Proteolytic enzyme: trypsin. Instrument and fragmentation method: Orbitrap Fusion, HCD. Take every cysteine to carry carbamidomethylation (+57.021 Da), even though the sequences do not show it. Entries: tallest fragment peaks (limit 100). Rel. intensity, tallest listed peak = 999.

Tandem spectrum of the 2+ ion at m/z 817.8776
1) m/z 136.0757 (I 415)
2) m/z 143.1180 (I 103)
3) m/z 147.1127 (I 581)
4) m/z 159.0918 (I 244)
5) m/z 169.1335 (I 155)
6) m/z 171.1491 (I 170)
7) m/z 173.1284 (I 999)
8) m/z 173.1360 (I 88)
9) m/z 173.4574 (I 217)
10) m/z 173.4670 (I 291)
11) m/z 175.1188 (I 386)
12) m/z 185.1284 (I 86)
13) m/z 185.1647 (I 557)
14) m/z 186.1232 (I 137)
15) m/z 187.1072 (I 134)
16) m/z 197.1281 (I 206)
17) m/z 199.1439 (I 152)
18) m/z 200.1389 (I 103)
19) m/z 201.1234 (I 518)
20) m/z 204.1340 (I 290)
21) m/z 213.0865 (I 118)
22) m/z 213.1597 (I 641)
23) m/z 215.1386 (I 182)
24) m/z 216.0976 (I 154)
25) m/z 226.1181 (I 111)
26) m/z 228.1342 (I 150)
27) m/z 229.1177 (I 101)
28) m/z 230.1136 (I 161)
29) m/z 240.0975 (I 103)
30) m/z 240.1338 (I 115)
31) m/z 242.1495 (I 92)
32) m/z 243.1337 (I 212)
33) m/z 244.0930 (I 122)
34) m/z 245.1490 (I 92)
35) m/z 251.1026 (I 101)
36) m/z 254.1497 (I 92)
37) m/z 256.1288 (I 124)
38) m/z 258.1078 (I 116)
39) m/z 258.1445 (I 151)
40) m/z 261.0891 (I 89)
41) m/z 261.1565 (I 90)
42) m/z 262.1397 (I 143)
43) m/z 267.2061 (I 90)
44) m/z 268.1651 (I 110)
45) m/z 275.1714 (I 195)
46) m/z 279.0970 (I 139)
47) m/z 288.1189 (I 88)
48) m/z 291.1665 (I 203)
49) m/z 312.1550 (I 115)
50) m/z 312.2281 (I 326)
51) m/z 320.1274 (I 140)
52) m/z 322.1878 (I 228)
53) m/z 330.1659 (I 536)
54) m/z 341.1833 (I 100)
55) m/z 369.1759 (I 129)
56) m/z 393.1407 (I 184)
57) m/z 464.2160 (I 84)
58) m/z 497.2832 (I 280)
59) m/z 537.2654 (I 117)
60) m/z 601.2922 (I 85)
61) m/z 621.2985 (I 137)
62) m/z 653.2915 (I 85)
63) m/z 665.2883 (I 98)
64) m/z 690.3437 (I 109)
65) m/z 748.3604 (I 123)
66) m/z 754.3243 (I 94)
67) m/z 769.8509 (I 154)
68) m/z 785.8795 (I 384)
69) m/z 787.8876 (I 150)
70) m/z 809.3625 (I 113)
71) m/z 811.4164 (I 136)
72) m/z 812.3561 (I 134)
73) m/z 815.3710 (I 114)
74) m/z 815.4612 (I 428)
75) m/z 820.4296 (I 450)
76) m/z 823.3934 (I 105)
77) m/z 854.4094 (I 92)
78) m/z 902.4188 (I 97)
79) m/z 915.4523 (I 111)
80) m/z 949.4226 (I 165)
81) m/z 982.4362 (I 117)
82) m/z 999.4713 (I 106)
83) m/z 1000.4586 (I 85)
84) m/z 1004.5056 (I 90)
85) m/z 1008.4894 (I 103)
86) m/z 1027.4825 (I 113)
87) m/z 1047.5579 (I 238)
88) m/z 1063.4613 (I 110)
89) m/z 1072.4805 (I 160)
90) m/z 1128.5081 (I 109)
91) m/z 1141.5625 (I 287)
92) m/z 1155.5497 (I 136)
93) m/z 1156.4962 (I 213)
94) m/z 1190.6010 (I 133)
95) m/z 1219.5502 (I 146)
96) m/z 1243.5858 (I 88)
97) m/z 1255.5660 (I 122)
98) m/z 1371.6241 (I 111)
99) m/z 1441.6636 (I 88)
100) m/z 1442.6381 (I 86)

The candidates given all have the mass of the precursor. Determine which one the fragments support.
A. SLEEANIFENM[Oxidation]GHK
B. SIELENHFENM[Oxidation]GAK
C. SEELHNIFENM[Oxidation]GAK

Answer: B
How many b and y ions does each candidate match? 4 for A, 10 for B and 5 for C.

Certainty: 98%
Peaks accounted for:
- 147.1127: y1
- 275.1714: y3
- 665.2883: y6
- 812.3561: y7
- 949.4226: y8
- 1063.4613: y9
- 653.2915: y11²⁺
- 201.1234: b2
- 330.1659: b3
- 823.3934: b7
- 200.1389: y2-H2O
- 258.1445: y3-NH3
- 601.2922: y6-CH4SO
- 748.3604: y7-CH4SO
- 1128.5081: y10-CH4SO
- 621.2985: y11-CH4SO²⁺
- 312.1550: b3-H2O
- 173.1284: a2
- 785.8795: parent-CH4SO²⁺
- 809.3625: parent-NH3²⁺